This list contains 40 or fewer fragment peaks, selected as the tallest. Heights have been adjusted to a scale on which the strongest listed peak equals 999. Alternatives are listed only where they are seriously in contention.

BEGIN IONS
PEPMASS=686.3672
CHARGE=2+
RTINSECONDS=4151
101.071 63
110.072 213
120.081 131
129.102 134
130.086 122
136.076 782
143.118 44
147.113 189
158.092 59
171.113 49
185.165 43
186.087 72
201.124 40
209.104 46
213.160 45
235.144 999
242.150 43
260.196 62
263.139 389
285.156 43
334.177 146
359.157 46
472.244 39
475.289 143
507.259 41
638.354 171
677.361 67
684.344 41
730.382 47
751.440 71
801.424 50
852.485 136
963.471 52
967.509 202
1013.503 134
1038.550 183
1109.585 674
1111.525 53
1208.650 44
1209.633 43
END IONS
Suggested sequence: YVAADTLYSQIK
Est. probability: 0.90
Other contenders: none
Molecular formula: C63H98N14O20; Calculated monoisotopic mass: 1370.7082 Da; Precursor error: +8.5 ppm; Share of listed intensity explained: 80%; Bonds covered: 10 of 11; Protein: Dystonin (Dst, Q91ZU6); Residues: 5841-5852; Order not fixed by the main ion series: S9-Q10
Peak annotations: 101.071 [immonium Q], 129.102 [y1-H2O], 130.086 [y1-NH3], 136.076 [immonium Y], 143.118 [internal VA-CO], 147.113 [y1], 171.113 [internal VA], 235.144 [a2], 242.150 [internal QI], 260.196 [y2], 263.139 [b2], 334.177 [b3], 359.157 [internal AADT], 475.289 [y4], 638.354 [y5], 677.361 [prec-H2O²⁺], 751.440 [y6], 852.485 [y7], 967.509 [y8], 1038.550 [y9], 1109.585 [y10], 1208.650 [y11]

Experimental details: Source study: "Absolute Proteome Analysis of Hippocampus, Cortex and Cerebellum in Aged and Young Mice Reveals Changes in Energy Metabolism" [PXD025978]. The origin of the sample is Mus musculus. Sample details: strain: C57BL/10J; extract: SDS lysate, MED FASP LysC and trypsin digest. Digestion of the proteins employed trypsin. Instrument used: Q Exactive HF. Fragmentation used: HCD.